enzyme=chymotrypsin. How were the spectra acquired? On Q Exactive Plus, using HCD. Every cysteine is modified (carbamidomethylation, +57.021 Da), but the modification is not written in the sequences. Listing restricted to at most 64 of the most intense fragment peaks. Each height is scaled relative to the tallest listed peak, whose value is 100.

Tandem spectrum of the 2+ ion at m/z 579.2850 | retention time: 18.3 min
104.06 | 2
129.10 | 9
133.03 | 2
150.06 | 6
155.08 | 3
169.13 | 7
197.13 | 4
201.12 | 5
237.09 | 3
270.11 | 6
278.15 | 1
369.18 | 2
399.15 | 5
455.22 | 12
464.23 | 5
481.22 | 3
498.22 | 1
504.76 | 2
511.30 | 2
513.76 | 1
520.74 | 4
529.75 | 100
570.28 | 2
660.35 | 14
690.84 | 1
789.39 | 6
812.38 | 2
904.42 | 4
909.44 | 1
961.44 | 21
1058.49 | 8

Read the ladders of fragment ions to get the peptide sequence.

Precursor (2+) at m/z 579.2850: neutral mass 1156.555 Da.

From the C-terminus, the y series, with water plus one proton (19.018) as its origin:
y1 150.06: +131.04 = M
y2 278.15: +128.09 = K
y(n) 660.35: +382.20 = a stretch that the mass alone does not identify
y(n) 789.39: +129.04 = E
y(n) 904.42: +115.03 = D
y(n) 961.44: +57.02 = G
y(n) 1058.49: +97.05 = P
Between the last y ion and the whole peptide (MH+): 99.07 = V

b series (read from the N-terminus; start 1.007, a proton):
b2 197.13: +196.12 = a gap that may be P + V (this step gives no order)
b4 369.18: +172.05 = a gap that may be D + G (this step gives no order)
b5 498.22: +129.04 = E

These singly charged ions give only part of the sequence: VPGDE<gap 382.20>KM.

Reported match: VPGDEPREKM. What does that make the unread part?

382.20: PRE, 382.196 by calculation
Calculated mass 1156.555 Da; observed 1156.555 Da.

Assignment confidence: 0.99
Explained peaks: 150.06 [y1], 278.15 [y2], 660.35 [y5], 789.39 [y6], 904.42 [y7], 961.44 [y8], 481.22 [y8++], 1058.49 [y9], 529.75 [y9++], 197.13 [b2], 369.18 [b4], 498.22 [b5], 504.76 [b9++], 520.74 [y9-H2O++], 169.13 [a2], 570.28 [p-H2O++], 155.08 [PG internal], 270.11 [PGD internal], 399.15 [PGDE internal], 511.30 [PREK internal], 104.06 [Imm-M]